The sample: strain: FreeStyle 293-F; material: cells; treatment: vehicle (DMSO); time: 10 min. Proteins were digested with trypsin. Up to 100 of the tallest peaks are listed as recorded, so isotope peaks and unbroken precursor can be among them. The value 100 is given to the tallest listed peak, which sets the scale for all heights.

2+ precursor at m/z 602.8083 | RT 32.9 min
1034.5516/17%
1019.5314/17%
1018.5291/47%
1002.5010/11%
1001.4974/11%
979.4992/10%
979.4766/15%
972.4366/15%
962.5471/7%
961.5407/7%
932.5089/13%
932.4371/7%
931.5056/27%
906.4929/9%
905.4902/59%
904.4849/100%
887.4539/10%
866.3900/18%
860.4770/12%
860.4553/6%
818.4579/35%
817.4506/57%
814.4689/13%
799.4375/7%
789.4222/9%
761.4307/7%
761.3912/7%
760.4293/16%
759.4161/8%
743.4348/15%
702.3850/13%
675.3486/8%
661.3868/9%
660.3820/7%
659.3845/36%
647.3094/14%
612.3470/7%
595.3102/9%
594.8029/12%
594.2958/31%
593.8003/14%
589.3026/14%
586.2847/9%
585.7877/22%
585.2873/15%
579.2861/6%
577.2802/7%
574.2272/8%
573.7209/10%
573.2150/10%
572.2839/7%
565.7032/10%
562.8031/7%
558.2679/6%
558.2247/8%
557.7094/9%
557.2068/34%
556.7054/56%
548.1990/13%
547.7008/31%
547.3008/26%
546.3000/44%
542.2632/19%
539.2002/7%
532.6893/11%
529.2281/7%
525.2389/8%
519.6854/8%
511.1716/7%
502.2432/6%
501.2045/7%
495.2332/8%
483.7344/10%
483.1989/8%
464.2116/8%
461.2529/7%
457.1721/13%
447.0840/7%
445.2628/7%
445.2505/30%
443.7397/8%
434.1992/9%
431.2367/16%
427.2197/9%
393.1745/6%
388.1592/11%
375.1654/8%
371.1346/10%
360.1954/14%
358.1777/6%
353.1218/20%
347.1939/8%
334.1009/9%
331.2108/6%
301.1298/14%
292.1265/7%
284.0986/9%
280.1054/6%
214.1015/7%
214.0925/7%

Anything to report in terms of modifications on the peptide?
Modifications to report: none.

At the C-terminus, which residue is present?
R (arginine).

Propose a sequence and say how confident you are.
WNSGTLTNGVR, probability 99%

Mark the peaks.
331.21 y3
445.25 y4
546.30 y5
659.38 y6
760.43 y7
817.45 y8
904.48 y9
1018.53 y10
301.13 b2
388.16 b3
799.44 y8-H2O
887.45 y9-NH3
443.74 y9-H2O(2+)
1001.50 y10-NH3
284.10 b2-NH3
371.13 b3-NH3
593.80 precursor-H2O(2+)
594.30 precursor-NH3(2+)
547.30 y5 isotope
594.80 precursor-NH3(2+) isotope
595.31 precursor-NH3(2+) 2nd isotope
660.38 y6 isotope
761.43 y7 isotope
818.46 y8 isotope
905.49 y9 isotope
906.49 y9 2nd isotope
1002.50 y10-NH3 isotope
1019.53 y10 isotope

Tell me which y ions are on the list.
y3, y4, y5, y6, y7, y8, y9 and y10.

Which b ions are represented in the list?
b2 and b3.

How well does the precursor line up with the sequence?
Theoretical m/z 602.8071; mass error +2.0 ppm.

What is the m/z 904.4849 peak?
m/z 904.4849 corresponds to y9, i.e. the last 9 residues (SGTLTNGVR), charge 1+.